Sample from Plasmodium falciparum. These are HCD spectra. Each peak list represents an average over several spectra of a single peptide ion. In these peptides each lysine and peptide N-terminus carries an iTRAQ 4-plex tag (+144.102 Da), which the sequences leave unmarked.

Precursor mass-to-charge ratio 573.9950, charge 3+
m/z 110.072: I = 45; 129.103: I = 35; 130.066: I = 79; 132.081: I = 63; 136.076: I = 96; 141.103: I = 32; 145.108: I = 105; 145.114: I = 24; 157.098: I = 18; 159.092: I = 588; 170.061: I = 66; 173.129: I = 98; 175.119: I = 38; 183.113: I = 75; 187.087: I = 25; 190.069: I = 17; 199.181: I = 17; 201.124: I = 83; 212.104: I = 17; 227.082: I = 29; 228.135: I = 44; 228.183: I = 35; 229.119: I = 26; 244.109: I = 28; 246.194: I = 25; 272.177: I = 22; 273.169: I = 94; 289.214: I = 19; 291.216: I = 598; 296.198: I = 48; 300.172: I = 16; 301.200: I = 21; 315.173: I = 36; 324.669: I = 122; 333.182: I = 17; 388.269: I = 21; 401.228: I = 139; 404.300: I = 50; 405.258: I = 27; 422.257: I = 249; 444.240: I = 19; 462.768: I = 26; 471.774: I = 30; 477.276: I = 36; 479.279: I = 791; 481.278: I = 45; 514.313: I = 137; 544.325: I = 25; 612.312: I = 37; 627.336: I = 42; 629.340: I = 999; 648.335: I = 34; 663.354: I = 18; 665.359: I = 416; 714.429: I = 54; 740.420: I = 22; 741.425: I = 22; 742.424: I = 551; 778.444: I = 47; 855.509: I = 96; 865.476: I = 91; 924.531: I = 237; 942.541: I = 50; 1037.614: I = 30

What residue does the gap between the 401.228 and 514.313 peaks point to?
Observed difference: 113.085. Matching residue: leucine or isoleucine (L/I). Residue mass: 113.084.

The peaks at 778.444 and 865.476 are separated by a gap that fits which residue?
Observed difference: 87.032. Matching residue: serine (S). Residue mass: 87.032.

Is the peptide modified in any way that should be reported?
No reportable modification.

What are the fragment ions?
- 145.108: whole tag
- 159.092: imm. W
- 173.129: int. IS-CO
- 183.113: int. IS-H2O
- 201.124: int. IS
- 229.119: int. LD
- 244.109: int. WG
- 272.177: int. LW-CO
- 273.169: b1
- 291.216: y1
- 300.172: int. LW
- 324.669: y4-NH3²⁺
- 333.182: y4²⁺
- 401.228: b2
- 422.257: y2
- 479.279: y3
- 514.313: b3
- 612.312: b4-NH3
- 629.340: b4
- 648.335: y4-NH3
- 665.359: y4
- 714.429: a5
- 742.424: b5
- 778.444: y5
- 855.509: b6
- 865.476: y6
- 924.531: b7-H2O
- 942.541: b7
- 1037.614: b8-H2O

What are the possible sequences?
QQLDIISLWGMK
Confidence in the match: 0.99
Other contenders: nothing close